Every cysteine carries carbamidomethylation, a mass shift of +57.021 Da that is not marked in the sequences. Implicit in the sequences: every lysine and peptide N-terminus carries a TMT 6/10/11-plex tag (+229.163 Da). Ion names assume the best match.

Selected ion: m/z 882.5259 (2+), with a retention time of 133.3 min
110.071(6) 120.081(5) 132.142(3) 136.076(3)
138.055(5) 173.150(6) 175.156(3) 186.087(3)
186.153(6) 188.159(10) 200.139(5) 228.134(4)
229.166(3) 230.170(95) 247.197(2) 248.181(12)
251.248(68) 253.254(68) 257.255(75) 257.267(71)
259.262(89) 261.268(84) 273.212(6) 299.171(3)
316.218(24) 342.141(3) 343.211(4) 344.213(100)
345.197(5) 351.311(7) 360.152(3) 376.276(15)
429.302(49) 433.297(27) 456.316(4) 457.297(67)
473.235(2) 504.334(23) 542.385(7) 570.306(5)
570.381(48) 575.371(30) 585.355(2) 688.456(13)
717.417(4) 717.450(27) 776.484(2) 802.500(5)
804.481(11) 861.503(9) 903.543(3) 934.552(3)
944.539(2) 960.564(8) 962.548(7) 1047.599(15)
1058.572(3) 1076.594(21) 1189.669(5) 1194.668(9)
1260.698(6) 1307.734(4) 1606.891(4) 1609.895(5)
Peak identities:
y1 +K	376.276
y2 +G	433.297
y3 +A	504.334
y4 +A	575.371
y5 +I	688.456
y6 +N	802.500
y7 +T	903.543
y8 +G	960.564
y9 +S	1047.599
y10 +F	1194.668
b1 +N	344.213
b2 +I	457.297
b3 +L	570.381
b4 +F	717.450
b5 +S	804.481
b6 +G	861.503
b7 +T	962.548
b8 +N	1076.594
b9 +I	1189.669
b7-H2O	944.539
a1	316.218
a2	429.302
a3	542.385
a5	776.484
a7	934.552
internal-NI-CO	200.139
internal-NI	228.134
internal-NIA	299.171
internal-SGTN	360.152
imm. F	120.081
whole tag	230.170
Proposed peptide: NILFSGTNIAAGK
Reliability: 0.99
Monoisotopic mass: 1763.0347 Da
Precursor error: +1.4 ppm
Bond coverage: 12 of 12
From protein: Calcium-transporting ATPase (MGAL_10B034809, A0A8B6G4E0)
Protein's organism: Mytilus galloprovincialis
Neutral mass: 1763.037 Da
Stretches of unproven order: none

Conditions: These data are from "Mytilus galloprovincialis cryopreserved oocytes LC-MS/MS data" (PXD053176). Sample origin: Mytilus galloprovincialis. The study tests how two cryoprotectants, dimethyl sulfoxide and ethylene glycol, affect Mediterranean mussel oocytes, either alone with flash freezing or followed by monitored slow freezing, against seawater controls. Oocytes from four females were split into five treatments. The 20 samples were TMT-labelled and pooled, so each run holds a mix of conditions. Recorded for this sample: material: oocytes; multiplexed conditions: seawater control, DMSO 1.5 M, ethylene glycol 1.5 M, each cryoprotectant with flash freezing or monitored slow freezing; fraction: 8. The digesting enzyme was trypsin. These spectra were measured on LTQ Orbitrap Elite.